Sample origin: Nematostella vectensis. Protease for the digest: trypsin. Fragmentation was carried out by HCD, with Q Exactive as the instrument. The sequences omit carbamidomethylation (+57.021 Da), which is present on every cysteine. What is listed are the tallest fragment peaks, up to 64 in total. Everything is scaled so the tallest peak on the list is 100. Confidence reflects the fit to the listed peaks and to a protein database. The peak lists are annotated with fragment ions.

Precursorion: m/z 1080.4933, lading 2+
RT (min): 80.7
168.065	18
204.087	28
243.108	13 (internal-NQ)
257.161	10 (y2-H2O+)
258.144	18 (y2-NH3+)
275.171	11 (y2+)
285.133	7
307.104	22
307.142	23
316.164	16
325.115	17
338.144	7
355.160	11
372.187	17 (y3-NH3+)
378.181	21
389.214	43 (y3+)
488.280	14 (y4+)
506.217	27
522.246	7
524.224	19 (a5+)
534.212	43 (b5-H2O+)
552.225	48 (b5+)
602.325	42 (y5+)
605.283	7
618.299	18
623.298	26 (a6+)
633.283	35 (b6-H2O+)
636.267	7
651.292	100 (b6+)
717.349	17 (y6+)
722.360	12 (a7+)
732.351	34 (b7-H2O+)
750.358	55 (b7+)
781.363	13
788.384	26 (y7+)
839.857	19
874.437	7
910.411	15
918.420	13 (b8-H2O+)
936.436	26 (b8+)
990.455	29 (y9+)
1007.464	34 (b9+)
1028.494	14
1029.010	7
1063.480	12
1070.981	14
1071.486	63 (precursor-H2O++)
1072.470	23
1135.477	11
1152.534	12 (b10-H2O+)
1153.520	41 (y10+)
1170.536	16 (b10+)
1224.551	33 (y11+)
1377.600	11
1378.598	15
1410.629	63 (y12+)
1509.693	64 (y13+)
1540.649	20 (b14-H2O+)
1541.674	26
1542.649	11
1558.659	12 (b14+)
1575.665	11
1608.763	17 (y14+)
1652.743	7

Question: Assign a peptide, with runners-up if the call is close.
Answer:
* EGPMHVVWAYSDADNVNQK 99%

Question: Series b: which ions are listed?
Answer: b5, b6, b7, b8, b9, b10 and b14.

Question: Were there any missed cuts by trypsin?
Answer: No missed sites.